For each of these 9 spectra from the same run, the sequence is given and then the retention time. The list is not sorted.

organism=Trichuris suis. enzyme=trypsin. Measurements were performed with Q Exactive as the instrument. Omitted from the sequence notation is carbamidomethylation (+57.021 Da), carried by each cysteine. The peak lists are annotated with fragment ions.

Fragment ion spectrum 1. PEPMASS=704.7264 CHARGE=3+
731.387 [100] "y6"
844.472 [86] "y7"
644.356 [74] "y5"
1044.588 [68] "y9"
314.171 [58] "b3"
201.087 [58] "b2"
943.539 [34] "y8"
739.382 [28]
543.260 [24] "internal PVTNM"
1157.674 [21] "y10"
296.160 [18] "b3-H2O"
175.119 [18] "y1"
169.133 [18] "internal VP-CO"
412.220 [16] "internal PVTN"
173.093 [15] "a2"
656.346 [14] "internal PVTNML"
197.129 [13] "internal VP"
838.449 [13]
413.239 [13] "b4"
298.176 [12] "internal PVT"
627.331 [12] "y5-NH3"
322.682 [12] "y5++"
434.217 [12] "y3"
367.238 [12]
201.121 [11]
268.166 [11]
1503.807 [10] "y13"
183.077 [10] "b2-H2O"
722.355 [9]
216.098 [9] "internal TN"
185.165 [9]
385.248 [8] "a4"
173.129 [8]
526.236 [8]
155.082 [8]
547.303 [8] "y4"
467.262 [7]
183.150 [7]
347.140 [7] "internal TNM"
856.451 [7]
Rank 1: EALVPVTNMLTVLSPLMQR
Assignment confidence: confident
Elution time: 46.3 minutes

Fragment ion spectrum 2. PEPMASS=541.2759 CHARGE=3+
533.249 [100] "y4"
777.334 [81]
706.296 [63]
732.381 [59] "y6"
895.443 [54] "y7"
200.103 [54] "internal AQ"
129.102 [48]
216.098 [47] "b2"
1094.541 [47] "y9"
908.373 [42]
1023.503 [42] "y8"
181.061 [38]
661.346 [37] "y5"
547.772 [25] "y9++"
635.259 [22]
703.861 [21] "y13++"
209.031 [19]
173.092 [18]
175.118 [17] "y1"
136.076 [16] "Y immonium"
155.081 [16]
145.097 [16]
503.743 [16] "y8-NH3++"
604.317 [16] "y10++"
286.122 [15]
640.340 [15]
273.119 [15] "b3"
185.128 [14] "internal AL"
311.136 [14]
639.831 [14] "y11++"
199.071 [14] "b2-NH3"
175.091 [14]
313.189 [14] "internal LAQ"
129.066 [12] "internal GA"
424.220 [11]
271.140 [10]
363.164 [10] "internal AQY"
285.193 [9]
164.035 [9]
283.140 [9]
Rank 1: SQGAALAQYAKPTCR
Assignment confidence: confident
Elution time: 23.7 minutes

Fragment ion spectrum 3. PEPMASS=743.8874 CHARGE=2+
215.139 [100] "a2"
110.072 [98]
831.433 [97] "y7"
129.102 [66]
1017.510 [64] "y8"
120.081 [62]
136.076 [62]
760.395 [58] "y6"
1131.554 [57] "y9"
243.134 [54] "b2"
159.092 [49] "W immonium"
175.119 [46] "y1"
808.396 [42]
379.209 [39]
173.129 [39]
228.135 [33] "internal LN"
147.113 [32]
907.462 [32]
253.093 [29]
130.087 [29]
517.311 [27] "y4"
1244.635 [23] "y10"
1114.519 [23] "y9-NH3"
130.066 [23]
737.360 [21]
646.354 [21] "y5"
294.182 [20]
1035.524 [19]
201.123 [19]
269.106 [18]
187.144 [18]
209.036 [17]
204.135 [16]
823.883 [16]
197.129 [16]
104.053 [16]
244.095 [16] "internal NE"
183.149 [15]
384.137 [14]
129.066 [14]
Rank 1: EILNWANETLQR
Assignment confidence: confident
Elution time: 33.8 minutes

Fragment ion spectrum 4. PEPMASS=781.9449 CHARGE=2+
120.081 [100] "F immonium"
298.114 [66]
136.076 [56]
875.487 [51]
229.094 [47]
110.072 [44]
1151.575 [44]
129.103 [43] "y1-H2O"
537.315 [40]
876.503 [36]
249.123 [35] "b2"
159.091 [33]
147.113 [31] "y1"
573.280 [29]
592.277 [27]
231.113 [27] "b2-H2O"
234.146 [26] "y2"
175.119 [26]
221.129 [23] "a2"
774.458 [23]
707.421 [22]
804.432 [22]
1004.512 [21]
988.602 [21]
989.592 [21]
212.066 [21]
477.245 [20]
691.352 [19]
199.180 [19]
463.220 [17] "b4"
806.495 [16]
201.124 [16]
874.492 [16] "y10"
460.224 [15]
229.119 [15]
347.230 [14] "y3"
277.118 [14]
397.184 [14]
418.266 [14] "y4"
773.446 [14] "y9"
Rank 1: FTVDLLTGGVAAAISK
Assignment confidence: confident
Elution time: 39.6 minutes

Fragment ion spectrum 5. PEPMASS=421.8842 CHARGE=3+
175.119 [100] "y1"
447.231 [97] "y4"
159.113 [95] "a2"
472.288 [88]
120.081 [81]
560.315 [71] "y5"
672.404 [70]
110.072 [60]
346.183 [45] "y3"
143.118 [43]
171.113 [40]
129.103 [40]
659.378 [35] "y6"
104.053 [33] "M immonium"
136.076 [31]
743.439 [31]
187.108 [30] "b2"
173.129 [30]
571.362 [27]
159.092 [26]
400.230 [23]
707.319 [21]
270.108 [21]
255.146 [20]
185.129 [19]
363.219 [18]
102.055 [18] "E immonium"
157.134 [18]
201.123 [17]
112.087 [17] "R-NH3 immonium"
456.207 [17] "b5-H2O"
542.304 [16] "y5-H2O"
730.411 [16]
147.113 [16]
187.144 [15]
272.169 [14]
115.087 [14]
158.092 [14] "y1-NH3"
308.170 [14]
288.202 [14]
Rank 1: SVASEMVLTGNR
Assignment confidence: confident
Elution time: 28.2 minutes

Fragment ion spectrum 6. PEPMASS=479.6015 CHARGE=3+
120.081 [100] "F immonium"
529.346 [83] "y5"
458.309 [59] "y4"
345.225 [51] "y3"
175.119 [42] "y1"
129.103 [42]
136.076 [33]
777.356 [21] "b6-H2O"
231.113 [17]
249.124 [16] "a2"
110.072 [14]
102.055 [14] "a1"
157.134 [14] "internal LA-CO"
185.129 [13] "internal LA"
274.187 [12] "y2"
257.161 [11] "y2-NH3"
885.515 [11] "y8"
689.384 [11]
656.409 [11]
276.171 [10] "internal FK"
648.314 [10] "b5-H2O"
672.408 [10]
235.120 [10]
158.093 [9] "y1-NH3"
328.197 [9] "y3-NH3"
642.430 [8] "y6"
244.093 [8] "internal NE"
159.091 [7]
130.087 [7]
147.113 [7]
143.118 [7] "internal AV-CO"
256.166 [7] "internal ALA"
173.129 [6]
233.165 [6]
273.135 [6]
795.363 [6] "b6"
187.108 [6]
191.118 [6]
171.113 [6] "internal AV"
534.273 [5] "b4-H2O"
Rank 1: EFFKNELALAVR
Assignment confidence: confident
Elution time: 32.7 minutes

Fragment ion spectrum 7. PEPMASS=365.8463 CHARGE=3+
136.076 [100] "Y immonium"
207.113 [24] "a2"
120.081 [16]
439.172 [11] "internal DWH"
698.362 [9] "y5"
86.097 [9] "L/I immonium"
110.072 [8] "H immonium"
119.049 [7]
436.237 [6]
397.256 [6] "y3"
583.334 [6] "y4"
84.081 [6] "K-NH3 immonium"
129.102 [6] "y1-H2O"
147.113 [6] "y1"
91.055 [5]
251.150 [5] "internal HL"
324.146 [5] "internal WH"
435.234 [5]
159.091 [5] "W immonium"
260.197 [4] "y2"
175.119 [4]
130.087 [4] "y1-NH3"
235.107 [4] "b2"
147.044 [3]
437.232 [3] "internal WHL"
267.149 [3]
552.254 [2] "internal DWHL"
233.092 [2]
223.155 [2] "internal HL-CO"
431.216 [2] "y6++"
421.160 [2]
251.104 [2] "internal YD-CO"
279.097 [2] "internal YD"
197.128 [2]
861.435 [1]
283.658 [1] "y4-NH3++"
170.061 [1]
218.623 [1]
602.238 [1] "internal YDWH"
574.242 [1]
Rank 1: YAYDWHLK
Assignment confidence: confident
Elution time: 28.0 minutes

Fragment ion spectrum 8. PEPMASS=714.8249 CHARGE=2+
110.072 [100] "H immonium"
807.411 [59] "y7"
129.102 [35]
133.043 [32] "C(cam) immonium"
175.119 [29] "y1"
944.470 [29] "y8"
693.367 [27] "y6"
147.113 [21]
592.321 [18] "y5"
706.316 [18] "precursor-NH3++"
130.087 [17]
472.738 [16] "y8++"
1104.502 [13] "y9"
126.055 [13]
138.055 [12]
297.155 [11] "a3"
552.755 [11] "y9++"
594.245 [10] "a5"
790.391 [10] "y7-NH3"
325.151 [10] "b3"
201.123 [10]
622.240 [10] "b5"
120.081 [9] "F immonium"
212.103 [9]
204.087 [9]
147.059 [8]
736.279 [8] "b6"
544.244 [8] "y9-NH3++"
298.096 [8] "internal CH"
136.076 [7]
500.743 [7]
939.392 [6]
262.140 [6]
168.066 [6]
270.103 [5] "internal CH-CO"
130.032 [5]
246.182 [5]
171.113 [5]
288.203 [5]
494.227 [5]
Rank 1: [Gln->pyro-Glu]-QNVCHNTGNFVR
Assignment confidence: confident
Elution time: 24.4 minutes

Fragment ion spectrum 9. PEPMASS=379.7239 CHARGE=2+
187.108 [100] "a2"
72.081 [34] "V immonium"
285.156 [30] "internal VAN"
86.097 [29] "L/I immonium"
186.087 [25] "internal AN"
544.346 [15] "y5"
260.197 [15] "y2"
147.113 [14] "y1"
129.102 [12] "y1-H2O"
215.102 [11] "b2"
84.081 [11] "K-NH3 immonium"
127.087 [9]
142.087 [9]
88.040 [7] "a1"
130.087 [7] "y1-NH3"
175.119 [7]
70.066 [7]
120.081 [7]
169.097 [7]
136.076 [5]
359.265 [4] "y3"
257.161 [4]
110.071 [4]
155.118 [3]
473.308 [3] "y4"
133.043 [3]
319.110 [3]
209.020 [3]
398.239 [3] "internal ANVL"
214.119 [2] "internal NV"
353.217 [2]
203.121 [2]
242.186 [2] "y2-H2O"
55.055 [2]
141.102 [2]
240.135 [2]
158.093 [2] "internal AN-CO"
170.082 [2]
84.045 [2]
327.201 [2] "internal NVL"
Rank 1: DVANVLK
Assignment confidence: confident
Elution time: 25.3 minutes